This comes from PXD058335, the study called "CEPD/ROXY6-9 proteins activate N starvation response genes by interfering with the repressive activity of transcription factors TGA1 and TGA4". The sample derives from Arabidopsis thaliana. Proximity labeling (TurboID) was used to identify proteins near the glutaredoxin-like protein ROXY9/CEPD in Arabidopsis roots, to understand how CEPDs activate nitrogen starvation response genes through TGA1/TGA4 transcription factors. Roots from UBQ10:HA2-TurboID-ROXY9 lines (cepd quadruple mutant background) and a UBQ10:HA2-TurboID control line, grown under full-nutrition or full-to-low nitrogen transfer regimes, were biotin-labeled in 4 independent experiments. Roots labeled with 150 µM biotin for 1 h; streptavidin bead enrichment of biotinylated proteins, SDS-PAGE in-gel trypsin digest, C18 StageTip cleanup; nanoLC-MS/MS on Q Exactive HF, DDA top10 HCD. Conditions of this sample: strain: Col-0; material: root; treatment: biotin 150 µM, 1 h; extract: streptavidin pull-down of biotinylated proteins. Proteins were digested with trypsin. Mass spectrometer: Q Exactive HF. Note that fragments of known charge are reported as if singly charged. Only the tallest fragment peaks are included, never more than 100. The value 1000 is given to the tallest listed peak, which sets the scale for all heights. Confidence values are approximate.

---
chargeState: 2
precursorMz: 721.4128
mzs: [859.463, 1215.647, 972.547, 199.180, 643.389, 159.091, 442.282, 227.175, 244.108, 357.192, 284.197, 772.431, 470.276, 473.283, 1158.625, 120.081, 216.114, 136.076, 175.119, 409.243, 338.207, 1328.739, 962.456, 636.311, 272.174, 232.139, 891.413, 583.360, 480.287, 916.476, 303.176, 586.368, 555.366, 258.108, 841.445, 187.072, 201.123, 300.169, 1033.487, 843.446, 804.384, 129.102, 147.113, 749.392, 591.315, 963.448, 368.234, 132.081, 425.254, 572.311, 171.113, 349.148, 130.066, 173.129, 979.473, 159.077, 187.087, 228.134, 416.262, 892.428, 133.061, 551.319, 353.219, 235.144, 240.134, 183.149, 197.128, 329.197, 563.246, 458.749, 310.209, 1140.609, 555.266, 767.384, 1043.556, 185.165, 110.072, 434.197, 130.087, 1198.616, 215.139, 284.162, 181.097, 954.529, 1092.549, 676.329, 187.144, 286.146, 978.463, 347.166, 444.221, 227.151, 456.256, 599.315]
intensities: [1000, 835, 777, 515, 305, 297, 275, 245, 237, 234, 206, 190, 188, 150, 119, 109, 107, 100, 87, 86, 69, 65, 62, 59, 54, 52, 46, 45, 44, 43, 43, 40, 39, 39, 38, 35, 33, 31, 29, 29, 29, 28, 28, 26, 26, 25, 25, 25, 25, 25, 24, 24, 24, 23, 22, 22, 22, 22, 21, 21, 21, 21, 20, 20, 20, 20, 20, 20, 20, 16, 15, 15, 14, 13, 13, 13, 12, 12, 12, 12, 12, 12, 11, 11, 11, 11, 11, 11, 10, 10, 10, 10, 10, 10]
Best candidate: ILGWLSEGLGLQR
Confidence: confident, 99%
Theoretical neutral mass: 1440.8089 Da | Intensity explained: 80% | Backbone bonds with an ion: 12 of 12 | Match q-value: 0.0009 | Order not fixed by the main ion series: none
What each peak is: {"y8": 859.463, "y11": 1215.647, "y9": 972.547, "a2": 199.180, "y6": 643.389, "imm. W": 159.091, "a4": 442.282, "b2": 227.175, "int GW": 244.108, "int LGW": 357.192, "b3": 284.197, "y7": 772.431, "b4": 470.276, "y4": 473.283, "y10": 1158.625, "int GW-28": 216.114, "y1": 175.119, "y12": 1328.739, "int WL-28": 272.174, "b5": 583.360, "y2": 303.176, "y5": 586.368, "a5": 555.366, "y8-18": 841.445, "int EG": 187.072, "int LS": 201.123, "int WL": 300.169, "int LG": 171.113, "int LS-28": 173.129, "int EG-28": 159.077, "int GLG": 228.134, "y3": 416.262, "y10-18": 1140.609, "y11-17": 1198.616, "y9-18": 954.529, "int GWLS": 444.221, "y4-17": 456.256}